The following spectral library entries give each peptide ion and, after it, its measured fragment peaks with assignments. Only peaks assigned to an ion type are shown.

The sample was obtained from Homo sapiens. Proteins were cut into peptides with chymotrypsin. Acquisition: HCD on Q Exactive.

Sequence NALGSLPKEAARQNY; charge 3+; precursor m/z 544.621
136.08:40 immonium Y
143.12:17 internal-LG-CO
158.09:82 a2
171.11:13 internal-LG
182.08:42 y1
186.09:54 b2
226.15:30 internal-PK
240.13:29 internal-KE-H2O
258.14:22 internal-KE
299.17:19 b3
538.78:88 y9^2
595.32:13 y10^2
658.84:12 y12-NH3^2
667.35:100 y12^2
722.36:22 y6
723.89:88 y13^2
759.41:18 y14^2
851.40:38 y7
979.49:13 y8
1076.55:73 y9
Probability: 0.99

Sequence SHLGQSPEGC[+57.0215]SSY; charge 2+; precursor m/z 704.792
133.04:14 immonium C(cam)
136.08:45 immonium Y
147.08:12 internal-SS-CO
157.06:11 internal-SS-H2O
175.07:24 internal-SS
182.08:100 y1
218.06:12 internal-GC[+57.0215]
225.10:41 b2
227.10:12 internal-PE
251.10:9 y2-H2O
269.11:67 y2
284.12:13 internal-PEG
338.18:29 b3
356.14:15 y3
444.15:9 internal-PEGC[+57.0215]
447.21:10 b9^2
523.26:38 b5
527.23:9 b10^2
592.28:29 b6-H2O
610.29:75 b6
799.29:27 y7
836.39:46 b8
886.32:10 y8
893.41:35 b9
1025.45:11 a10
1053.44:41 b10
1122.46:19 b11-H2O
1140.47:20 b11
1209.50:14 b12-H2O
1227.51:11 b12
Probability: 0.99